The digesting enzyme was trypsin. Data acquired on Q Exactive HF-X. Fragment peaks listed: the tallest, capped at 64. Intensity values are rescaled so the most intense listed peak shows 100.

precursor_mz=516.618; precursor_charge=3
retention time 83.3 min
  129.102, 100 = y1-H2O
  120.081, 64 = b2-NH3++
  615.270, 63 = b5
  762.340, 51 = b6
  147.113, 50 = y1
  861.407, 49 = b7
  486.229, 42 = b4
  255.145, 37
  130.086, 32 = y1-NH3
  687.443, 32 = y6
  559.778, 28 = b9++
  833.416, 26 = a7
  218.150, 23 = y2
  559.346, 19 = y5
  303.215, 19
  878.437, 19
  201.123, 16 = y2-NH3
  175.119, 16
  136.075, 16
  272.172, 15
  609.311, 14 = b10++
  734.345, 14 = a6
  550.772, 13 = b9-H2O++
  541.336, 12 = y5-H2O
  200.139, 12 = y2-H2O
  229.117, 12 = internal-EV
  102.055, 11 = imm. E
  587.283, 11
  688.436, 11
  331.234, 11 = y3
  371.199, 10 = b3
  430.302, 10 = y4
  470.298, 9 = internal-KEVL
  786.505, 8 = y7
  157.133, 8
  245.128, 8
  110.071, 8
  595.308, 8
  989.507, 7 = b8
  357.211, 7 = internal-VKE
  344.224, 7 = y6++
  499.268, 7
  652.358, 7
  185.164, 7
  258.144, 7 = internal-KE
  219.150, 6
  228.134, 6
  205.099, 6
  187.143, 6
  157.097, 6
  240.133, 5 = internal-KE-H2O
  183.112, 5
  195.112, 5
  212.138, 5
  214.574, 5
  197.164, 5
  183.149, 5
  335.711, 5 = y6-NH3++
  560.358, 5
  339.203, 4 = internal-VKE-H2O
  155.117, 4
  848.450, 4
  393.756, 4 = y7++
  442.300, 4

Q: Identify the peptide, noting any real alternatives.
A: RVDDEFVKEVLAK
Estimated confidence: confident, 99%

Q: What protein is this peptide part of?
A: Pyruvate carboxyltransferase domain-containing protein (DPMN_042806, A0A9D4CZA3, Dreissena polymorpha), residues 80 to 92 (not unique: other genes encoding it, 1).

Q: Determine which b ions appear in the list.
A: b3, b4, b5, b6, b7, b8, b9 and b10.

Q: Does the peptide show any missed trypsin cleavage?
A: 2, namely after R1 and K8.